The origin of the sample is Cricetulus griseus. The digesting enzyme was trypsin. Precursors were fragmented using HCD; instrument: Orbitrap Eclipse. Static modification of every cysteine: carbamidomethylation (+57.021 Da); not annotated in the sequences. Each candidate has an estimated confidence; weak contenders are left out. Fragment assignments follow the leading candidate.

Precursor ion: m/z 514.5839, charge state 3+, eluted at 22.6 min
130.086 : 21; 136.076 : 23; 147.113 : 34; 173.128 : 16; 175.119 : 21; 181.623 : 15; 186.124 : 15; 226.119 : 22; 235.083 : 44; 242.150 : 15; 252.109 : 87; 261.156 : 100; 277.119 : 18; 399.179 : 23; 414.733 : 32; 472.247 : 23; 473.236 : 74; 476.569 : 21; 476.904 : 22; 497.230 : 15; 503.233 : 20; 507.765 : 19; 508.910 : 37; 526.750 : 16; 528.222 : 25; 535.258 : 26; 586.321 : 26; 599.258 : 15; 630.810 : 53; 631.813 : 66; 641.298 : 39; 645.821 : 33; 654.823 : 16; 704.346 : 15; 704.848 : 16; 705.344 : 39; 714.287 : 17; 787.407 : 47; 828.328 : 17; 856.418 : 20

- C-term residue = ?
  K, lysine.

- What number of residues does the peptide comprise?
  The peptide is 14 residues long.

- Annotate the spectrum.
  147.113 y1, 261.156 y2, 473.236 y4, 586.321 y5, 414.733 y8(2+), 472.247 y9(2+), 507.765 y10(2+), 645.821 y12(2+), 476.569 y13(3+), 252.109 b2, 399.179 b3, 528.222 b4, 599.258 b5, 714.287 b6, 828.328 b8, 535.258 b10(2+), 641.298 b12(2+), 130.086 y1-NH3, 705.344 y13-H2O(2+), 235.083 b2-NH3, 526.750 b10-NH3(2+), 508.910 precursor-NH3(3+), 186.124 int. GK, 277.119 int. FE, 476.904 y13(3+) isotope

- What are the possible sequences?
  1) NHFEAN[Deamidated]GGKLPDNK, confident, 99%